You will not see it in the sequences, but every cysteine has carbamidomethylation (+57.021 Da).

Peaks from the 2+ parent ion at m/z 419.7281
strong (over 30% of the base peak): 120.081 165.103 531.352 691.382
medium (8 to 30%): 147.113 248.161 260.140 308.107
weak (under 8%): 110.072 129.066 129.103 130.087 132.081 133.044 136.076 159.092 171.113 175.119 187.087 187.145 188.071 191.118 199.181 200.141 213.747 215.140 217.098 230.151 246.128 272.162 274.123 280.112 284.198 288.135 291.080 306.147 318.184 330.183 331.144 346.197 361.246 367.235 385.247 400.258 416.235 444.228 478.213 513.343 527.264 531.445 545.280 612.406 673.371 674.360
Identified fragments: y1 147.113 | y2 248.161 | y3 361.246 | y5 531.352 | y6 691.382 | y6²⁺ 346.197 | b2 308.107 | b4 478.213 | y1-H2O 129.103 | y1-NH3 130.087 | y2-H2O 230.151 | y4-H2O 400.258 | y5-H2O 513.343 | y6-H2O 673.371 | y6-NH3 674.360 | a2 280.112 | int. IG 171.113 | int. LT-CO 187.145 | int. LT 215.140 | int. CI-CO 246.128 | int. GLT 272.162 | int. CI 274.123 | int. IGL 284.198 | int. CIG 331.144 | int. IGLT 385.247 | int. CIGL 444.228 | imm(F) 120.081 | imm(C(cam)) 133.044
Assignment: FCIGLTK (confidence 0.98)
Molecular formula: C38H63N9O10S | Intensity explained: 73% | Bond coverage: 5 of 6 | Source protein: creatine kinase (ckba, A0A8M6Z2B4) | Position in protein: 254-260 | Protein's organism: Danio rerio | Observed mass: 837.442 Da | Order taken from the database: I3-G4

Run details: The specimen is from Danio rerio. GI tract homogenized in 1% SDS with sonication; proteins run ~2 cm into 12% SDS-PAGE, in-gel reduction, alkylation and trypsin digestion; peptides extracted with formic acid/acetonitrile; label-free LC-MS/MS on Q Exactive HF. Sample details: material: gastrointestinal tract. Peptides were generated by digestion with trypsin. Fragment spectra were generated by HCD and measured on Q Exactive HF.